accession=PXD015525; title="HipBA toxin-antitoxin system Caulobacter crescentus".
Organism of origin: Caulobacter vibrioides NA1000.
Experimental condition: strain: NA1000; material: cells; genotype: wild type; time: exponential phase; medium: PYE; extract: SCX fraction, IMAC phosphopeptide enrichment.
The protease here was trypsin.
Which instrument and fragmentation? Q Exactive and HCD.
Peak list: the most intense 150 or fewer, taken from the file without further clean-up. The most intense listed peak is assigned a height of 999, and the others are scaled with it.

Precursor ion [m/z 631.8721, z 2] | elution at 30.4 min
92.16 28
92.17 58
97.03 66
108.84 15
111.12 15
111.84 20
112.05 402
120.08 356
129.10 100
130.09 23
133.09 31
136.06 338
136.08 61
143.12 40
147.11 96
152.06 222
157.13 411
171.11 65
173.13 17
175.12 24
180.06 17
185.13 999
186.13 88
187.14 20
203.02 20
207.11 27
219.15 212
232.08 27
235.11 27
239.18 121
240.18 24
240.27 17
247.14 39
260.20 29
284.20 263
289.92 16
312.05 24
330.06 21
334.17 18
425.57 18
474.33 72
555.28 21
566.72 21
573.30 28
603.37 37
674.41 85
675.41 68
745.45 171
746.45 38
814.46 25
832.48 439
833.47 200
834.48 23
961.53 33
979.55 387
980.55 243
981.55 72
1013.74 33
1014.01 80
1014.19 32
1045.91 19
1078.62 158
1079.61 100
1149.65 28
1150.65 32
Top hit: IAVFSAAETLLK (secure, 99%)
Mods: none | Molecular formula: C59H99N13O17 | Monoisotopic mass: 1261.7282 Da | Error: +1.2 ppm | Matched intensity: 71% | Bond coverage: 10 of 11 | Protein match: Alanine dehydrogenase (CCNA_03689, A0A0H3CC84) | Position in protein: 140-151 | Taxon: Caulobacter vibrioides | Observed mass: 1261.730 Da | Order not fixed by the main ion series: T9-L10
Labelled peaks:
immonium F 120.08
y1-H2O 129.10
y1-NH3 130.09
int. AV-CO 143.12
y1 147.11
a2 157.13
int. AV 171.11
b2 185.13
b2 13C 186.13
int. FS-CO 207.11
int. VF-CO 219.15
int. FS 235.11
int. VF 247.14
y2 260.20
b3 284.20
int. VFS 334.17
y4 474.33
y5 603.37
y6 674.41
y6 13C 675.41
y7 745.45
y7 13C 746.45
y8-H2O 814.46
y8 832.48
y8 13C 833.47
y8 13C2 834.48
y9-H2O 961.53
y9 979.55
y9 13C 980.55
y9 13C2 981.55
y10 1078.62
y11 1149.65
y11 13C 1150.65